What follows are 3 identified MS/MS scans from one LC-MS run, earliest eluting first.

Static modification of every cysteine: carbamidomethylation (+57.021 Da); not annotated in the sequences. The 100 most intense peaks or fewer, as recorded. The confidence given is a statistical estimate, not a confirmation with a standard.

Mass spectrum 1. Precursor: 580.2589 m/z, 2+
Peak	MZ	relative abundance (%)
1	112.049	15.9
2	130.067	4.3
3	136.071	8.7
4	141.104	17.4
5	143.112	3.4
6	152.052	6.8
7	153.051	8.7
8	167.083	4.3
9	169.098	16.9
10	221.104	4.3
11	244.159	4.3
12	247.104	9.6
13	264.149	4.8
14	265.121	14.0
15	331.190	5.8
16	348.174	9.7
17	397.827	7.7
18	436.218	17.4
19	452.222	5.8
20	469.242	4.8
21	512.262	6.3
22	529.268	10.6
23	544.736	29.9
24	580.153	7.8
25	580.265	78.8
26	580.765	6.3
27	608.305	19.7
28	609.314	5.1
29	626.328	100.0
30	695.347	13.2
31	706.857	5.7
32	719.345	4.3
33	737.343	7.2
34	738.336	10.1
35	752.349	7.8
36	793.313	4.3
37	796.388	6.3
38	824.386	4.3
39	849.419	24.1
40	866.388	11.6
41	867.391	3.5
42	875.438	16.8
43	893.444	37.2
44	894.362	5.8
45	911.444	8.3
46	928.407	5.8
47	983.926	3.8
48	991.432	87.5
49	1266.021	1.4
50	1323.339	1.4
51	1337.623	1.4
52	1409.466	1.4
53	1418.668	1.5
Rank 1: APPTS(+79.97)PPQER - 99%
Peak annotations:
* 141.104 = a2
* 169.098 = b2
* 348.174 = y6-H3PO4++
* 436.218 = b5-H3PO4
* 529.268 = y4
* 544.736 = y9++
* 608.305 = y5-H2O
* 609.314 = y5-H2O isotope
* 626.328 = y5
* 695.347 = y6-H3PO4
* 793.313 = y6
* 796.388 = y7-H3PO4
* 893.444 = y8-H3PO4
* 894.362 = y7
* 991.432 = y8

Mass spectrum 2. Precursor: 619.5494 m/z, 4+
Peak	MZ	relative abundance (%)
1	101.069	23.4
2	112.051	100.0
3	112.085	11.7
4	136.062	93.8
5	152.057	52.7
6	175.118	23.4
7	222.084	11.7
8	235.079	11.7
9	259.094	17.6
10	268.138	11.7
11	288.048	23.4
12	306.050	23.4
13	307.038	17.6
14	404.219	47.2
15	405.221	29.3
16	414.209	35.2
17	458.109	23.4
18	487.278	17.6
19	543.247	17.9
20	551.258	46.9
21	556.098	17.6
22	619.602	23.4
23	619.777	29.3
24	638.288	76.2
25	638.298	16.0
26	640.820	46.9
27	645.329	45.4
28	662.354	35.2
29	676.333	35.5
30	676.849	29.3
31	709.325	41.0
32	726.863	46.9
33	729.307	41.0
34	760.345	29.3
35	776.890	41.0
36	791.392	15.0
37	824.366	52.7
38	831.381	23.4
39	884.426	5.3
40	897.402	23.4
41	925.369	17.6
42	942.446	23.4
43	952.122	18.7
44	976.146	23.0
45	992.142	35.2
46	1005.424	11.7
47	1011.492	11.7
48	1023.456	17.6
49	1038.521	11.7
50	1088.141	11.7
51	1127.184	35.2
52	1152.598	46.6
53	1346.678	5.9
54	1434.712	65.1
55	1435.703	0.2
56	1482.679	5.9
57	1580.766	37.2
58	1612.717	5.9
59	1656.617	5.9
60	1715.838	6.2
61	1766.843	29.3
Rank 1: RQEEGEGRPLQATQADASM(+15.99)GATR - 99%
Peak annotations:
* 112.085 = Imm-R-NH3
* 175.118 = y1
* 259.094 = int EE
* 268.138 = b2-NH3
* 404.219 = y4
* 414.209 = b3
* 543.247 = b4
* 551.258 = y5
* 638.288 = y6
* 640.820 = b11++
* 645.329 = y7-CH4SO
* 676.333 = b12++
* 709.325 = y7
* 726.863 = b13++
* 729.307 = b6
* 824.366 = y8
* 942.446 = b8
* 1005.424 = y10-H2O
* 1023.456 = y10
* 1152.598 = b10
* 1434.712 = b13-H2O
* 1580.766 = b14
* 1766.843 = b16

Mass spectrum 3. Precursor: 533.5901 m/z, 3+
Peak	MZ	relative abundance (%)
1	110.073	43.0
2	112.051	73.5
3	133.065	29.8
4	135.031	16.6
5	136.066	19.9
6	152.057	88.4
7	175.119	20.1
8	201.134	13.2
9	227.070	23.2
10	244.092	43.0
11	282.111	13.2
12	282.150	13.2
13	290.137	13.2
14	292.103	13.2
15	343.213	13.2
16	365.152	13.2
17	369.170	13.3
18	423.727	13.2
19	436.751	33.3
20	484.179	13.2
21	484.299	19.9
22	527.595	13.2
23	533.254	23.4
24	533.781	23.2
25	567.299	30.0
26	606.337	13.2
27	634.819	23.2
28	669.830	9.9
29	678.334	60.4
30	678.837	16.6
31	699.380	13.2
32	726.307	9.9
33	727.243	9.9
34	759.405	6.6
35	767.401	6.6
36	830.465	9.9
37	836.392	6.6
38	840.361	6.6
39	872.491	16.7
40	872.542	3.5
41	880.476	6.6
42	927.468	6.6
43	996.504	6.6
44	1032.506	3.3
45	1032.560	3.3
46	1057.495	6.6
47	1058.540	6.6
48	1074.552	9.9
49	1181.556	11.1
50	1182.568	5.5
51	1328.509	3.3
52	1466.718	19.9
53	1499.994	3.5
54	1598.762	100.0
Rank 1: DQSGHSDLEEGIRR - 90%
Peak annotations:
* 110.073 = Imm-H
* 175.119 = y1
* 244.092 = b2
* 436.751 = y7++
* 484.299 = y4-NH3
* 634.819 = y11++
* 669.830 = y12-NH3++
* 678.334 = y12++
* 678.837 = y12++ isotope
* 759.405 = y6
* 872.491 = y7
* 1074.552 = y9

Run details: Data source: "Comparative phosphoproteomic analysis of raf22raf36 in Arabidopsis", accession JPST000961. Species sampled: Arabidopsis thaliana. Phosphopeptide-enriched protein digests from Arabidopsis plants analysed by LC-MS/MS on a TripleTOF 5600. Proteins were subjected to digestion with trypsin. The spectra were recorded on TripleTOF 5600.